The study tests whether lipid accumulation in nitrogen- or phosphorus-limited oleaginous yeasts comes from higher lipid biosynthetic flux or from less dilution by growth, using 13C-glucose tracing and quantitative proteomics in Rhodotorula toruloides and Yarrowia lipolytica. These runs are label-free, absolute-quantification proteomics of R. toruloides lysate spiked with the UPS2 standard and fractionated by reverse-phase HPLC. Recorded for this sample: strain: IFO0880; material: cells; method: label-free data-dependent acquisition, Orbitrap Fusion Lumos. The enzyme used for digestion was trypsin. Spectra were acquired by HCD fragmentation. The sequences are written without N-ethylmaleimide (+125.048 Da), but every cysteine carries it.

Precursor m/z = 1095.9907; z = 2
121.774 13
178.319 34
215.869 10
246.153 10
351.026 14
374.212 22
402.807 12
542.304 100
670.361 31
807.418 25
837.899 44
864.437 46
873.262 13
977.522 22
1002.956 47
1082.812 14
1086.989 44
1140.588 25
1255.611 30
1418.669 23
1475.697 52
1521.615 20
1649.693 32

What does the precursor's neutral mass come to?
M = (m/z − 1.00728) × 2 = 2189.967 Da.

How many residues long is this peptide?
Peptide length = 20 residues.

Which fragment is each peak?
246.153 y2, 374.212 y3, 542.304 y5, 670.361 y6, 807.418 y7, 837.899 y15²⁺, 864.437 y8, 977.522 y9, 1002.956 y18²⁺, 1086.989 parent-H2O²⁺, 1140.588 y10, 1255.611 y11, 1418.669 y12, 1475.697 y13, 1521.615 b14

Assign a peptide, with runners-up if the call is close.
ADSQDAQGYDYLGHQPAQAR
Confidence: 0.99

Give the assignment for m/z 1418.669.
It is y12 at m/z 1418.669: the last 12 residues (YDYLGHQPAQAR), charge 1+.

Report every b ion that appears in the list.
b14.

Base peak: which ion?
The ion observed at m/z 542.304 is y5. It represents the last 5 residues (PAQAR), charge 1+.

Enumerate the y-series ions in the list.
y2, y3, y5, y6, y7, y8, y9, y10, y11, y12, y13, y15 and y18.